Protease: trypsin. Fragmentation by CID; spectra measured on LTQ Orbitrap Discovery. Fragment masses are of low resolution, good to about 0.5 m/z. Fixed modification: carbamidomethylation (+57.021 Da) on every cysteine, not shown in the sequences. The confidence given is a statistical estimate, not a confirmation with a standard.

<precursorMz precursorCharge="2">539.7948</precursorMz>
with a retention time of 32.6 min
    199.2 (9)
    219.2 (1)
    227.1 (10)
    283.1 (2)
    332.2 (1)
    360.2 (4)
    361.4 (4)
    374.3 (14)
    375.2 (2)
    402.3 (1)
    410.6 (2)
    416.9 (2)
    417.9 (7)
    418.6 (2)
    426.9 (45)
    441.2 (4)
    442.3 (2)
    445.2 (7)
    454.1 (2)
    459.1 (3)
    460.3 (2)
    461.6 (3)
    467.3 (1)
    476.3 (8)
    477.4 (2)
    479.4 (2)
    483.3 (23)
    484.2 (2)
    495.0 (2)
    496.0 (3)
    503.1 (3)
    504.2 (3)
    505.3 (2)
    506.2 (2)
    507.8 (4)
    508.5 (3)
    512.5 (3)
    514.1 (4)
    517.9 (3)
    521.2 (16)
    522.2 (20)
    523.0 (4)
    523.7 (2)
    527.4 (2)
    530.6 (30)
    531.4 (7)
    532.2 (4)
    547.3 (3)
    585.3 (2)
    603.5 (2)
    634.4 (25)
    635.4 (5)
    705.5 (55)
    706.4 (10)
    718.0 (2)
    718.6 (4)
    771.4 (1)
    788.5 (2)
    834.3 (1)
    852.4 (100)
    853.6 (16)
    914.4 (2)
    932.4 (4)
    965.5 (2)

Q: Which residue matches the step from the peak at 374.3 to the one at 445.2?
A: The spacing of 70.9 matches alanine (A), whose residue mass is 71.0.

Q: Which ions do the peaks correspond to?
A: 361.4 -> y(3) +TLK, 476.3 -> y(4) +D, 547.3 -> y(5) +A, 634.4 -> y(6) +S, 705.5 -> y(7) +A, 852.4 -> y(8) +M[+15.9949], 426.9 -> y(8)(2+), 483.3 -> y(9)(2+) +L, 227.1 -> b(2) +IL, 374.3 -> b(3) +M[+15.9949], 445.2 -> b(4) +A, 932.4 -> b(9), 585.3 -> b(6)-H2O, 914.4 -> b(9)-H2O, 199.2 -> a(2), 530.6 -> p-H2O(2+), 375.2 -> b(3) 13C, 477.4 -> y(4) 13C, 635.4 -> y(6) 13C, 706.4 -> y(7) 13C, 853.6 -> y(8) 13C

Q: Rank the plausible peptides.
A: ILM[+15.9949]ASADTLK
Conf.: 99%
Could also be: none

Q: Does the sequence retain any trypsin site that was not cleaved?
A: None were missed.

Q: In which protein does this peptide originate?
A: Titin (Ttn, A2ASS6), residues 3967 to 3976.

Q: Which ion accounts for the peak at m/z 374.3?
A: m/z 374.3 is identified as b(3), representing the first 3 residues (ILM), charge 1+.

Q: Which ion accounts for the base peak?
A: Ion: y(8). m/z: 852.4. Corresponds to the last 8 residues (MASADTLK), charge 1+.